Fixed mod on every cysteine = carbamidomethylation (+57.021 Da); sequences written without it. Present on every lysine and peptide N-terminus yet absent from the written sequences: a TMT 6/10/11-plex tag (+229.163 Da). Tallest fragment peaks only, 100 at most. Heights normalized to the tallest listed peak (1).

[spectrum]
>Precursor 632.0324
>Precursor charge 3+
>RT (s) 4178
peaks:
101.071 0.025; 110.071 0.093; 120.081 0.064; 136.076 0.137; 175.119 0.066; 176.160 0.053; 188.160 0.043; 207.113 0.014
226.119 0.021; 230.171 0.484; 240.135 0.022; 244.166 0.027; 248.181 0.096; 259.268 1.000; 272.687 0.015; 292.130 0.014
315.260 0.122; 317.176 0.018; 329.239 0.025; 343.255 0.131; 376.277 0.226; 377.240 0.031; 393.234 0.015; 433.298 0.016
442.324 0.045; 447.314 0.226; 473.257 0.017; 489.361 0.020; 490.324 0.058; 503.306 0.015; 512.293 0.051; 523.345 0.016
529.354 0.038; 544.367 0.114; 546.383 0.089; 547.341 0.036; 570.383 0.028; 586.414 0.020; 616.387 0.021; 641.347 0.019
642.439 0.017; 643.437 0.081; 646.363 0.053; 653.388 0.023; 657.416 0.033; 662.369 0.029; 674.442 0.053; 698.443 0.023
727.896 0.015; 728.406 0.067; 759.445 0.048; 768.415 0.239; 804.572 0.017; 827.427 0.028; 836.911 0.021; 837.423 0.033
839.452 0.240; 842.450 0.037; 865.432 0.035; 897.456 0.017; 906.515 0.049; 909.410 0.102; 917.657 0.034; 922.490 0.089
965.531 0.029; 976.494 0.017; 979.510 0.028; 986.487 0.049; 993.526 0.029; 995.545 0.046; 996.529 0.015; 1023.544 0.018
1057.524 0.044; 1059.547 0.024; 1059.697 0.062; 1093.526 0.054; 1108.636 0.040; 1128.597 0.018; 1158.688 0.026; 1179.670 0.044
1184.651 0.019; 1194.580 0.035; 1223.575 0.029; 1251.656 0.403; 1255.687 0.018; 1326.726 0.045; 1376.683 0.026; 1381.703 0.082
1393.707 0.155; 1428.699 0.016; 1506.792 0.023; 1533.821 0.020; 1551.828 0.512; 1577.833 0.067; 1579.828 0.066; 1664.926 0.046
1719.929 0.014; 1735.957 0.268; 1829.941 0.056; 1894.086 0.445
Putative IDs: {"LPQAAYQIDVPAK plus a sodium ion in place of a proton (+21.982 Da), site not determined": "90%"}
Protein: Pyrimidine-nucleoside phosphorylase (pdp, P39142)
Assigned peaks:
mz,ion
376.277,y1
447.314,y2
544.367,y3
272.687,y3^2
643.437,y4
1184.651,y8
1255.687,y9
1326.726,y10
727.896,y11^2
1551.828,y12
343.255,b1
1251.656,b9
1533.821,y12-H2O
315.260,a1
1894.086,prec
101.071,imm(Q)
136.076,imm(Y)
230.171,whole tag

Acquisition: Organism of origin: Bacillus subtilis PY79. Experimental condition: strain: PY79; material: mature spores; extract: high pH reversed-phase peptide fraction; fraction: 5. Proteins were proteolysed with trypsin. The measurements were made on Orbitrap Fusion.